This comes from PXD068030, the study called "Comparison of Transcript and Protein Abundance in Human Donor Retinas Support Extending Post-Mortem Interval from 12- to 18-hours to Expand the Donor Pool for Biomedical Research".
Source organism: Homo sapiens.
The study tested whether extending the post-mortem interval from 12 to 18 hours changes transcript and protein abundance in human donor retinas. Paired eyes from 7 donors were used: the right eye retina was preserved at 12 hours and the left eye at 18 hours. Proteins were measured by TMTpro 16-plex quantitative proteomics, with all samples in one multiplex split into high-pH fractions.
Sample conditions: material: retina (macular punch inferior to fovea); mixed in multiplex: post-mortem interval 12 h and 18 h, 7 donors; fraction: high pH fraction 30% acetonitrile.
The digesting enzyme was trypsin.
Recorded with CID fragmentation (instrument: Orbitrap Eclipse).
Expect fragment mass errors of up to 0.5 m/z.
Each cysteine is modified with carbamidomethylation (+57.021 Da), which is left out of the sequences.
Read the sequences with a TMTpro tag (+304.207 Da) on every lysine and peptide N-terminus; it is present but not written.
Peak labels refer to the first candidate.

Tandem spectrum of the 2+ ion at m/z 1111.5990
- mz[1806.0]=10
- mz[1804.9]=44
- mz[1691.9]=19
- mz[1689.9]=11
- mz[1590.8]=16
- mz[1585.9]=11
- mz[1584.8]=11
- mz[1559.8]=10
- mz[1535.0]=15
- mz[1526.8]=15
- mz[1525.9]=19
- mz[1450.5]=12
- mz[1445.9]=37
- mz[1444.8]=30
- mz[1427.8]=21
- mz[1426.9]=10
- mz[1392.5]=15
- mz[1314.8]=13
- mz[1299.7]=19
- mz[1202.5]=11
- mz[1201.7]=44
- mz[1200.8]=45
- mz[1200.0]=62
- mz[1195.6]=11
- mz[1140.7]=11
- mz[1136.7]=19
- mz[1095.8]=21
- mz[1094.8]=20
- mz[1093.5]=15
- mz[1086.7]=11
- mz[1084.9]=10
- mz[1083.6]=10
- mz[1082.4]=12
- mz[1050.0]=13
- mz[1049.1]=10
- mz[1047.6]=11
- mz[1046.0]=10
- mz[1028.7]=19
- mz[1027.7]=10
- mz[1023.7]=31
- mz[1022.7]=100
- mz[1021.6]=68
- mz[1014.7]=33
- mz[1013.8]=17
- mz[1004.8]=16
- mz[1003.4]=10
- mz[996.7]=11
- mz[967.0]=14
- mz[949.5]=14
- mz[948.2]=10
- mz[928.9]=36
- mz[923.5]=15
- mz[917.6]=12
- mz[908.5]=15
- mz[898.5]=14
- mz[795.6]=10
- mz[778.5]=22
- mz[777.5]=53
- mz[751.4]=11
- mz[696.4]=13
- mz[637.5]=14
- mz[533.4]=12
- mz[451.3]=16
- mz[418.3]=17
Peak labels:
908.5,y8
1021.6,y9
1136.7,y10
1299.7,y11
1427.8,y12
1590.8,y13
1691.9,y14
1804.9,y15
418.3,b1
795.6,b4
923.5,b5
1086.7,b6
1314.8,b8
1806.0,b13
777.5,b4-H2O
778.5,b4-H2O isotope
Proposed peptides: {"ILTYQYDLGYGTLLER": "90%"}
Mods: only the fixed ones
Chemical formula: C97[13C]7H161N21[15N]2O30
Theoretical neutral mass: 2221.1955 Da
Backbone bonds with an ion: 9 of 15
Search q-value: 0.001
Protein: Plasminogen receptor (KT) (PLGRKT, Q9HBL7)
Protein positions: 90-105
Protein's organism: Homo sapiens
Cleavage: one end was not made by the enzyme